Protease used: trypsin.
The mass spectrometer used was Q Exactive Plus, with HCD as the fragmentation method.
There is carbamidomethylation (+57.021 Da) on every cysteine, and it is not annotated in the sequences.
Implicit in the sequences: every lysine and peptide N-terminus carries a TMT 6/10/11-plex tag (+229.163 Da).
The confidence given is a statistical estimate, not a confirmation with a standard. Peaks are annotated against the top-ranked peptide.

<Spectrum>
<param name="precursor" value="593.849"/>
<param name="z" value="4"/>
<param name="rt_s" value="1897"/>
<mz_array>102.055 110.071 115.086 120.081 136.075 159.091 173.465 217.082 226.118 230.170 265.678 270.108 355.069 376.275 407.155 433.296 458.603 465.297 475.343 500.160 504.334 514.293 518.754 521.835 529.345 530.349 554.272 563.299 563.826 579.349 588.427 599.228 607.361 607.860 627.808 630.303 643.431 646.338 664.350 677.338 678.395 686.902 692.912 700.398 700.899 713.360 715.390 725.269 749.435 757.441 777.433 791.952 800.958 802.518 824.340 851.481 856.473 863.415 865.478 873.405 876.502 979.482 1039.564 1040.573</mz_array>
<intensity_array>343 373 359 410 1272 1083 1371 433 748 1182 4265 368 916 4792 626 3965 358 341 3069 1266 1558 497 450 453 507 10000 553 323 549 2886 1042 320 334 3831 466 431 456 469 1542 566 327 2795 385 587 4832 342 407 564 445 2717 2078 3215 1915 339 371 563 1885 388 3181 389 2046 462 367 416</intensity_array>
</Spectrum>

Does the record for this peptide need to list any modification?
Negative.

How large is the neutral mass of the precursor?
2371.367 Da, found by subtracting 1.00728 from the m/z and multiplying the difference by 4.

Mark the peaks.
376.275	y1 +K
433.296	y2 +G
530.349	y3 +P
265.678	y3^2
643.431	y4 +L
465.297	b4^2
521.835	b5^2 +I
579.349	b6^2 +D
607.860	b7^2 +G
700.899	b8^2 +W
757.441	b9^2 +L
800.958	b10^2 +S
865.478	b11^2 +E
791.952	b10-18^2
856.473	b11-18^2
217.082	SE internal
102.055	E immonium
159.091	W immonium
230.170	intact tag

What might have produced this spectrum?
1) VKENIDGWLSELPGK (99%)

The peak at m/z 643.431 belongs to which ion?
m/z 643.431 is due to y4, that is, the last 4 residues (LPGK), charge 1+.

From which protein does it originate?
CBM1 domain-containing protein (CTHT_0021880, G0S3N4, Chaetomium thermophilum), residues 324 to 338.